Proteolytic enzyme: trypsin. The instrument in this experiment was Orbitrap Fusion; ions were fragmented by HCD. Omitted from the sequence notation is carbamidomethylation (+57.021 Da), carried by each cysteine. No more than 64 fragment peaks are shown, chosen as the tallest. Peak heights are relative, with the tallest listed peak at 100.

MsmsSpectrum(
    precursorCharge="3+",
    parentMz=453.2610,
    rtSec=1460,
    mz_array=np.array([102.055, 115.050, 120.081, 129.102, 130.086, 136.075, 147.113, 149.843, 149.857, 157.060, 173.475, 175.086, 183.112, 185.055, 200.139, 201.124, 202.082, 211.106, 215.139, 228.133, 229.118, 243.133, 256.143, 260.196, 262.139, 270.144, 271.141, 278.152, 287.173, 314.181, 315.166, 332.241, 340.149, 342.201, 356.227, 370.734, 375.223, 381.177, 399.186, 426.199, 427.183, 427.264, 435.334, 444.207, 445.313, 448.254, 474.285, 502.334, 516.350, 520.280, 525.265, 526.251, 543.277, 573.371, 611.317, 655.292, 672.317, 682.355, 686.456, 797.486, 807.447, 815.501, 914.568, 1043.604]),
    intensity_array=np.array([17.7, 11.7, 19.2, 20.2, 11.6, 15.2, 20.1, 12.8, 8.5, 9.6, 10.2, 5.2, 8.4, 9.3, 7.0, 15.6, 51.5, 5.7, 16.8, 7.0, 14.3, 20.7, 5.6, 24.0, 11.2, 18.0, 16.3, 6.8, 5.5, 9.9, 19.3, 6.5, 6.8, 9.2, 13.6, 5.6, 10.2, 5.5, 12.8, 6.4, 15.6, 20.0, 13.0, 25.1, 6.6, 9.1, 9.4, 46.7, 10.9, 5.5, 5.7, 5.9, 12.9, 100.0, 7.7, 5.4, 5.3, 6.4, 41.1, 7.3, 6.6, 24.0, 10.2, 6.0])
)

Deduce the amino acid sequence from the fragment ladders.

Converting the precursor at m/z 453.2610 (3+) to neutral mass gives 1356.761 Da.

The y ions, taken from the C-terminus, build up from water plus a proton (19.018):
y1 147.113: +128.095 = K
y2 260.196: +113.083 = L/I
y(n) 502.334: +242.138 = a gap that could be E + L/I, or K + N
y(n) 573.371: +71.037 = A
y(n) 686.456: +113.085 = L/I
y(n) 815.501: +129.045 = E
y(n) 914.568: +99.067 = V
y(n) 1043.604: +129.036 = E
From the last y ion up to MH+: 314.16 = a gap that could be K + W

b ladder, starting at 1.007 for a proton, read from the N-terminus:
b2 202.082: +201.075 = a gap that could be N + S
b3 315.166: +113.084 = L/I
b4 444.207: +129.041 = E
b5 543.277: +99.070 = V
b6 672.317: +129.040 = E

These singly charged ions give only part of the sequence: <gap 201.075>LEVELA<gap 242.138>LK. L stands for leucine or isoleucine, which have the same mass.

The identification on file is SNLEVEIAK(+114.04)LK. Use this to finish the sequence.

201.075 = SN (calculated 201.075)
242.138 = K(+114.04) (calculated 242.138)
Whole peptide: calculated 1356.761 Da, measured 1356.761.

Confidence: 99%
Fragment annotation:
| m/z | ion |
|---|---|
| 102.055 | Imm-E |
| 129.102 | y1-18 |
| 130.086 | y1-17 |
| 147.113 | y1 |
| 185.055 | b2-17 |
| 200.139 | int. NL-28 |
| 201.124 | int. EV-28 |
| 202.082 | b2 |
| 211.106 | int. EV-18 |
| 215.139 | int. LE-28 |
| 228.133 | int. NL |
| 229.118 | int. EV |
| 243.133 | int. LE |
| 260.196 | y2 |
| 287.173 | a3 |
| 314.181 | int. AK(+114.04) |
| 315.166 | b3 |
| 342.201 | int. LEV |
| 356.227 | int. K(+114.04)L |
| 426.199 | b4-18 |
| 427.183 | b4-17 |
| 427.264 | int. IAK(+114.04) |
| 444.207 | b4 |
| 502.334 | y3 |
| 525.265 | b5-18 |
| 526.251 | b5-17 |
| 543.277 | b5 |
| 573.371 | y4 |
| 655.292 | b6-17 |
| 672.317 | b6 |
| 686.456 | y5 |
| 797.486 | y6-18 |
| 815.501 | y6 |
| 914.568 | y7 |
| 1043.604 | y8 |